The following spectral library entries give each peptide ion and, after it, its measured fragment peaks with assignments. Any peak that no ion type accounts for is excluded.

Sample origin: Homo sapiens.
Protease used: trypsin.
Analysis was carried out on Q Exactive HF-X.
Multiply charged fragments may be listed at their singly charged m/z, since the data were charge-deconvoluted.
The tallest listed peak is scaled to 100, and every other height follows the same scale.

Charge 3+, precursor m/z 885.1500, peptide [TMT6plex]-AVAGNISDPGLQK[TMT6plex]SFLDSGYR
136.0760(6) [immonium Y] 155.0818(4) [internal PG] 158.0927(4) [y1-NH3] 175.1194(17) [y1] 230.1708(38) [tag ion] 273.2131(11) [a1] 301.2081(26) [b1] 321.1565(3) [y2-NH3]
372.2816(8) [a2] 400.2766(24) [b2] 471.3141(13) [b3] 482.2368(53) [y4] 528.3356(7) [b4] 597.2639(3) [y5] 614.3839(3) [a5] 642.3793(21) [b5]
727.4684(3) [a6] 753.4841(3) [internal PGLQK[TMT6plex]] 755.4630(8) [b6] 842.4962(4) [b7] 940.5000(3) [b8-NH3] 944.4493(5) [y8] 957.5226(40) [b8] 1301.7084(4) [y9]
1429.7664(4) [y10] 1542.8556(3) [y11] 1599.8738(3) [y12] 1679.9095(8) [y13-NH3] 1696.9269(100) [y13] 2172.2124(5) [b17] 2653.4387(38) [p]
Certainty: 99%

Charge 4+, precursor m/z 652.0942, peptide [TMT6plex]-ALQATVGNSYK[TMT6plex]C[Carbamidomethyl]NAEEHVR
101.0712(10) [immonium Q] 110.0715(13) [immonium H] 136.0761(10) [immonium Y] 175.1195(33) [y1] 230.1710(48) [tag ion] 273.2132(7) [a1] 301.2082(30) [b1] 386.2975(7) [a2]
411.2474(19) [y3] 414.2926(57) [b2] 514.3565(12) [a3] 540.2905(16) [y4] 542.3516(100) [b3] 585.3934(7) [a4] 613.3889(70) [b4] 669.3337(11) [y5]
686.4413(7) [a5] 696.4265(58) [b5-H2O] 714.4368(54) [b5] 740.3706(10) [y6] 1014.4436(8) [y8] 1371.7043(20) [y9] 1534.7679(19) [y10] 1621.7996(21) [y11]
1735.8441(20) [y12] 1775.8394(27) [y13-NH3] 1792.8650(84) [y13] 1874.9097(7) [y14-NH3] 1891.9333(25) [y14] 1992.9775(8) [y15]
Certainty: 99%

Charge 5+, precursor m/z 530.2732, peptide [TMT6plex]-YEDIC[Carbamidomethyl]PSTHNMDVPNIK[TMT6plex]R
110.0715(35) [immonium H] 133.0433(38) [immonium C(cam)] 175.1194(14) [y1] 230.1709(67) [tag ion] 393.2346(9) [b1] 522.2770(11) [b2] 637.3049(100) [b3] 750.3892(18) [b4]
839.5327(7) [y5-NH3] 856.5589(26) [y5] 955.6270(58) [y6] 1070.6541(9) [y7] 1201.6946(17) [y8] 1315.7382(38) [y9] 1452.7972(26) [y10] 1553.8467(8) [y11]
1640.8783(10) [y12] 1737.9301(10) [y13]
Certainty: 99%